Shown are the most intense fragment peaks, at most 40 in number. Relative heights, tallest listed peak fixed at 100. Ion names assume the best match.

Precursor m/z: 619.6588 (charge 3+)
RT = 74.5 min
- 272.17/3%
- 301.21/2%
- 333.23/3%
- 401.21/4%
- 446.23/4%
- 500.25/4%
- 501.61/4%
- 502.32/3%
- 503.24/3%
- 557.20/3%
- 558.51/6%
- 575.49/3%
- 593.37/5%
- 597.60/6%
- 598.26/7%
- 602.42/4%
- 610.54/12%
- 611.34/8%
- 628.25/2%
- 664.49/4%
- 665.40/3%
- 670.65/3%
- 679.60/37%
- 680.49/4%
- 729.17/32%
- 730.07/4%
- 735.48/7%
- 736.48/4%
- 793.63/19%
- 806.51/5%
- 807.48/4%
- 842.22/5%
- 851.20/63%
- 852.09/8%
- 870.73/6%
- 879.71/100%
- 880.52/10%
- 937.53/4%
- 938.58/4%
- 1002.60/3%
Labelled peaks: [(446.23, "y3"), (575.49, "y4"), (1002.60, "y8"), (558.51, "y9(2+)"), (679.60, "y11(2+)"), (729.17, "y12(2+)"), (793.63, "y13(2+)"), (851.20, "y14(2+)"), (879.71, "y15(2+)"), (272.17, "b3"), (401.21, "b4"), (500.25, "b5")]
Best match: VGDEVEIIGLQEENK(+57.02)K
Confidence: possible
Close rivals: VGDEVEIIGLQEE(+57.02)NKK - unlikely
Positional isomers that this scan does not fully resolve.

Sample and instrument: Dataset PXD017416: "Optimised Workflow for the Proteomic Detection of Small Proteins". The sample originates from Bacillus subtilis subsp. subtilis str. 168. Recorded for this sample: strain: 168 trp+; material: cells; extract: trypsin digest; method: LTQ Orbitrap Elite, CID. The enzyme used for digestion was trypsin. Fragmentation used: CID. The fragment scans are low resolution (about ±0.5 m/z).